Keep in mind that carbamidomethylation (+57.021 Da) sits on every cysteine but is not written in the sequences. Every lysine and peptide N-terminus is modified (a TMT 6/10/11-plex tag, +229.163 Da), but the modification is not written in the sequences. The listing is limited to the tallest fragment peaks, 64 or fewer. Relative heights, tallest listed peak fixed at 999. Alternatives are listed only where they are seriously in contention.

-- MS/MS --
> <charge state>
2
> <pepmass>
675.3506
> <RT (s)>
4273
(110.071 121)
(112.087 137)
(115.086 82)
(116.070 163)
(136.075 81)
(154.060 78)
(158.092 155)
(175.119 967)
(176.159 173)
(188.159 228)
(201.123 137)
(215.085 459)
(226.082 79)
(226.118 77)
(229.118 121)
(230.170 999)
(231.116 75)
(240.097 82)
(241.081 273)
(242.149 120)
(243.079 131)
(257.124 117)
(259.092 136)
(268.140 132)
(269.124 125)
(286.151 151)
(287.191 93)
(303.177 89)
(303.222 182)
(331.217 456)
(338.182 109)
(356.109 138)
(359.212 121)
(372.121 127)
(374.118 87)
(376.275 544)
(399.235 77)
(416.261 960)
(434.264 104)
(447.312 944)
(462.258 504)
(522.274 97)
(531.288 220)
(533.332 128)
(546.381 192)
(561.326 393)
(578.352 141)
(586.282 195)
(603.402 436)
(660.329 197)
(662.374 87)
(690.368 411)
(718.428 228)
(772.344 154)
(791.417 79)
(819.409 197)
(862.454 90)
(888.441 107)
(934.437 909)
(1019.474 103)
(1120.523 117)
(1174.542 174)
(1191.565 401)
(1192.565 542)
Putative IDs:
1. TMVEEDLQR: high
Modifications: only the fixed ones
Elemental formula: C53[13C]4H97N14[15N]O20S
Precursor mass error: +0.5 ppm
Share of listed intensity explained: 57%
Protein match: Golgin subfamily A member 3 (GOLGA3, Q08378)
Protein's organism: Homo sapiens
Neutral mass: 1348.687 Da
Residues the ladder does not order: none
Matched peaks:
tag ion	230.170
y1	175.119
y3	416.261
b6	934.437
b2	462.258
b1	331.217
b4	690.368
b3	561.326
internal EE-H2O	241.081
y4	531.288
b5	819.409
y5	660.329
a1	303.222
y1-NH3	158.092
y6-NH3	772.344
y2-NH3	286.151
internal EED-H2O	356.109
immonium R-NH3	112.087
internal VE-CO	201.123
internal EE	259.092
a3	533.332
internal VE	229.118
internal LQ	242.149
y7	888.441
a2	434.264
y8	1019.474
y2	303.177
a4	662.374
internal EED	374.118
a5	791.417
y3-NH3	399.235
internal MV	231.116

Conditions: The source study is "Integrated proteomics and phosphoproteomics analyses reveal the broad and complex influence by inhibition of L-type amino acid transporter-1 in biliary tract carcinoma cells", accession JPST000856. The analysed material came from Homo sapiens. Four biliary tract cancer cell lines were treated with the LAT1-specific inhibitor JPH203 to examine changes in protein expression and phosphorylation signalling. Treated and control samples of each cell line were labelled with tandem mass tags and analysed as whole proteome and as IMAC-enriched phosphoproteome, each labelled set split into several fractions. Conditions of this sample: strain: KKU-100; material: biliary tract cancer cells; extract: whole proteome. Protease for the digest: trypsin. Instrument of acquisition: Q Exactive.